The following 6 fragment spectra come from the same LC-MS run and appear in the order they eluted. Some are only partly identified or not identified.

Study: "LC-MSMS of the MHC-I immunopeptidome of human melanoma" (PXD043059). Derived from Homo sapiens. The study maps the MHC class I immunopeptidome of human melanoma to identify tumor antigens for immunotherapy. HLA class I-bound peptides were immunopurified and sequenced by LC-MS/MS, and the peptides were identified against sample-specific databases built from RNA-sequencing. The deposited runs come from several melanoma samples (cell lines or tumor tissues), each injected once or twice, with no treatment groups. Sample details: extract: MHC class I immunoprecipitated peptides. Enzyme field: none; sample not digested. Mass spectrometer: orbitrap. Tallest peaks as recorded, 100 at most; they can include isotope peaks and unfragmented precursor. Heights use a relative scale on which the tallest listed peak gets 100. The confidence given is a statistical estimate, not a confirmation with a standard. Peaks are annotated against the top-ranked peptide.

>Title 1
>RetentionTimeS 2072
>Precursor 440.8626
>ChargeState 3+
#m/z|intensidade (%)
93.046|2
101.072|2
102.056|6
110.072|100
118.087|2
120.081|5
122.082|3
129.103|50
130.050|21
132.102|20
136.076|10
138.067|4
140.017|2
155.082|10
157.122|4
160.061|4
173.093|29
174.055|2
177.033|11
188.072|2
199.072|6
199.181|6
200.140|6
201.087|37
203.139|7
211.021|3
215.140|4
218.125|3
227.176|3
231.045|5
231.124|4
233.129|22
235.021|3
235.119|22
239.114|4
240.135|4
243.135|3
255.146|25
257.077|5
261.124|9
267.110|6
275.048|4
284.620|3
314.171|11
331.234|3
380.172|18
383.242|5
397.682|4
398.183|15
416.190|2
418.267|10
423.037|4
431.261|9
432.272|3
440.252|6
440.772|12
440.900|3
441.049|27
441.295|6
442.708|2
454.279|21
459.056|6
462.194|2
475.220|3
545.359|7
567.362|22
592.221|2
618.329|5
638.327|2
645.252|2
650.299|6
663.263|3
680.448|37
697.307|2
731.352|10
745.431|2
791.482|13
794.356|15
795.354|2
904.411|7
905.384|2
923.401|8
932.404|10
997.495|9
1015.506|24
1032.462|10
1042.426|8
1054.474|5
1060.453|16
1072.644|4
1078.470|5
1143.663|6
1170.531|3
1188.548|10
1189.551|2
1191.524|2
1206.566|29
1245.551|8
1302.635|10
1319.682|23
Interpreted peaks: none
Candidates: none found
Precursor neutral mass: 1319.566 Da

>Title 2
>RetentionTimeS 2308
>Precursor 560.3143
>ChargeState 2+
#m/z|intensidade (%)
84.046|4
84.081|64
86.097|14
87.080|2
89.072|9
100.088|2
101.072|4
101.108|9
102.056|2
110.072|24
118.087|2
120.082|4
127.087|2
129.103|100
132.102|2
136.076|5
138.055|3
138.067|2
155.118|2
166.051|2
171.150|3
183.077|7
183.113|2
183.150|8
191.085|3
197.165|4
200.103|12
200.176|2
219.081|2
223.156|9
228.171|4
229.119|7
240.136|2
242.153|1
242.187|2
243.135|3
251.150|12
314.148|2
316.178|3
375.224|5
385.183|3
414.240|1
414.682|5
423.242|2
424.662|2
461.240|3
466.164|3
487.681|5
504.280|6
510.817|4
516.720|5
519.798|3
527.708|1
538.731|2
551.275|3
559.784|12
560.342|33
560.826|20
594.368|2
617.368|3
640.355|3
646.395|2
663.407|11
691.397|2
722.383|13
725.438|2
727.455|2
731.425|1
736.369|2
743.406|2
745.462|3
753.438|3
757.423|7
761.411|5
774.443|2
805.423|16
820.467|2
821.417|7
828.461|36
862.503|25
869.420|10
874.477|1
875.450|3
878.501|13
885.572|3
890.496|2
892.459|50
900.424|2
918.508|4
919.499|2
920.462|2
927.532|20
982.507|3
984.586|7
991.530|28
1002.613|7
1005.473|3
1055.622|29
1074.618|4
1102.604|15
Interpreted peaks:
118.087: y1
892.459: y7
991.530: y8
228.171: b2
727.455: b6
874.477: b7
229.119: y2-NH3
828.461: y7-CH4SO
927.532: y8-CH4SO
101.108: a1
200.176: a2
84.046: imm E-H2O
84.081: imm K-NH3
86.097: imm L/I
101.072: imm Q
102.056: imm E
Candidates:
1. KVERLTM[Oxidation]QV: medium, 75%
2. other: very low, 25%
Precursor neutral mass: 1118.614 Da
Probable co-eluting peptide: KLFEKVKEV, 2+, precursor 560.34. Ions: b2 242.187, y3 375.224, b5 646.395, b6 745.462, y7 878.501

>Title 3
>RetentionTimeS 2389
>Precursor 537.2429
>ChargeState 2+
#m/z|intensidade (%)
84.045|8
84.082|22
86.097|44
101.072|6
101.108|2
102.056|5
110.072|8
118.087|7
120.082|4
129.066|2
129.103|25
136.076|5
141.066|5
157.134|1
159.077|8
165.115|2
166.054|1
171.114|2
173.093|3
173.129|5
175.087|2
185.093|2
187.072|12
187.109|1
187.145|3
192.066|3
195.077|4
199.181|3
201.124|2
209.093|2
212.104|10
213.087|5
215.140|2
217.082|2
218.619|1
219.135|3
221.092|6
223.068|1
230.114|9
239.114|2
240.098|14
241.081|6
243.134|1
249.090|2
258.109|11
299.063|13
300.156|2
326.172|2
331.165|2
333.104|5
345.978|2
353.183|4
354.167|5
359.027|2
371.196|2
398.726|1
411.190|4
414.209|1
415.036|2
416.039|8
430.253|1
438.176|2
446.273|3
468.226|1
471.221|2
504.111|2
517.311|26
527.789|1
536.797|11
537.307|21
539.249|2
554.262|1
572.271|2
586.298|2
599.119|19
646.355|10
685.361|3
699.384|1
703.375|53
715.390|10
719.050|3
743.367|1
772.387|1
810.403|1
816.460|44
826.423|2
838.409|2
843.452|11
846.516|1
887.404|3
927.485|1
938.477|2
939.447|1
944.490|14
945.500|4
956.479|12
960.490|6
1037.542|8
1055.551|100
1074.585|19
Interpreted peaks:
118.087: y1
471.221: y4
572.271: y5
685.361: y6
772.387: y7
187.072: b2
554.262: y5-H2O
159.077: a2
84.045: imm E-H2O
86.097: imm L/I
102.056: imm E
110.072: imm H
Candidates:
1. GEDSLTHTDV: fairly high, 90%
Organism: Homo sapiens
Precursor neutral mass: 1072.471 Da
Probable co-eluting peptide: QELGEARATV, 2+, precursor 537.28. Ions: y2 219.135, b2 258.109, b3 371.196, y4 446.273, y5 517.311, y6 646.355, y7 703.375, y8 816.460, y9 945.500, b9 956.479

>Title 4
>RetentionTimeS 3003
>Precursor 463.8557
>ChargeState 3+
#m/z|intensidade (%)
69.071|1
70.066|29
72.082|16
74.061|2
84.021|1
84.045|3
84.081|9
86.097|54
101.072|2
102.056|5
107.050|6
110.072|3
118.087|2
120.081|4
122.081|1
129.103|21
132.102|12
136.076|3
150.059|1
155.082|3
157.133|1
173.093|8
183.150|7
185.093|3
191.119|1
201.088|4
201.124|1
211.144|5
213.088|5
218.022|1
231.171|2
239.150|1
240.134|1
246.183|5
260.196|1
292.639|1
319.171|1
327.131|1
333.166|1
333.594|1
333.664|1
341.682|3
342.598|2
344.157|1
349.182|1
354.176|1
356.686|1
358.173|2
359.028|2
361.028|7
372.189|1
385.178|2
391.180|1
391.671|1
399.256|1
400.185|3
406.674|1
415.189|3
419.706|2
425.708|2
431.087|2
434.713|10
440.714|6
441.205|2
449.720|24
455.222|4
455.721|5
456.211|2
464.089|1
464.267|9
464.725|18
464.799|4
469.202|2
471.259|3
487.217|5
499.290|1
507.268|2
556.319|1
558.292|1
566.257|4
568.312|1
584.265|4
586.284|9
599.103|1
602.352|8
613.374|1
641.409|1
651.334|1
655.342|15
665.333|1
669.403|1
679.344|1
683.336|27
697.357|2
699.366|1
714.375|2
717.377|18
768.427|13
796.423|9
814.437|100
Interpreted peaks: none
Candidates: no confident match
Precursor neutral mass: 1388.545 Da

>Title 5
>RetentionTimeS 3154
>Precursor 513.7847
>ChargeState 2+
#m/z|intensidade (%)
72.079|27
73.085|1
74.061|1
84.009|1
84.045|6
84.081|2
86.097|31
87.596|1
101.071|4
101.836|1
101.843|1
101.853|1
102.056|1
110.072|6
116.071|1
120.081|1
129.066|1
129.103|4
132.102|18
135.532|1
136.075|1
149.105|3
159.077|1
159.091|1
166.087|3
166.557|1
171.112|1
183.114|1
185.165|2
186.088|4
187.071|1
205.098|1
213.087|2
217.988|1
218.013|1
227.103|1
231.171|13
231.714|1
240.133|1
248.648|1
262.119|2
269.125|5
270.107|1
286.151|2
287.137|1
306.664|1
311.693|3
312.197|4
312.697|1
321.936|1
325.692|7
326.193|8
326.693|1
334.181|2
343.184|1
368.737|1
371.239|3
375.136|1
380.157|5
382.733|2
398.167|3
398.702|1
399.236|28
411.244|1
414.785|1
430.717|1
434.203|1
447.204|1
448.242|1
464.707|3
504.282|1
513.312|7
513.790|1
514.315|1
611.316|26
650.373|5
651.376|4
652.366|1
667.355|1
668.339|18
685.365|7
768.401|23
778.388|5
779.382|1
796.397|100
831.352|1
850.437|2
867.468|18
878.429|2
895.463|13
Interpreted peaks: none
Candidates: unknown
Precursor neutral mass: 1025.555 Da

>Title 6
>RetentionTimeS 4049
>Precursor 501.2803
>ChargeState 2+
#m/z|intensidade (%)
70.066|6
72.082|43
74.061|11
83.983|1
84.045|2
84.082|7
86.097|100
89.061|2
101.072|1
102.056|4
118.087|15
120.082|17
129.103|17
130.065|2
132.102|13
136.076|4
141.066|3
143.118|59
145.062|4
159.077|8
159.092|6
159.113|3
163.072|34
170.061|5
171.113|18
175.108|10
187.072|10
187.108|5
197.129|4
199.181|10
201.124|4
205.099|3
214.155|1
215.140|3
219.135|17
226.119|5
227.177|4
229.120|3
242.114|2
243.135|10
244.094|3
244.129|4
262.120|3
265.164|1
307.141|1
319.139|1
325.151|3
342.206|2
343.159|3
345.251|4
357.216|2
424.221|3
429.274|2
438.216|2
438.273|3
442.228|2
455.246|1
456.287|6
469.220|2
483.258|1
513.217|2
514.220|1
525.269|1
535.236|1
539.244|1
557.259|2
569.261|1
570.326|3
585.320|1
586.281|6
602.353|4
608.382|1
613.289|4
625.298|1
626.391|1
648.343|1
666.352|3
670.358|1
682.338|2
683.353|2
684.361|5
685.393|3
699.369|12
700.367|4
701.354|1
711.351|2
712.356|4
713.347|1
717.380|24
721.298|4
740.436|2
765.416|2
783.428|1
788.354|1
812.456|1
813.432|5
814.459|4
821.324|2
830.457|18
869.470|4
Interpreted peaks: none
Candidates: unknown
Precursor neutral mass: 1000.546 Da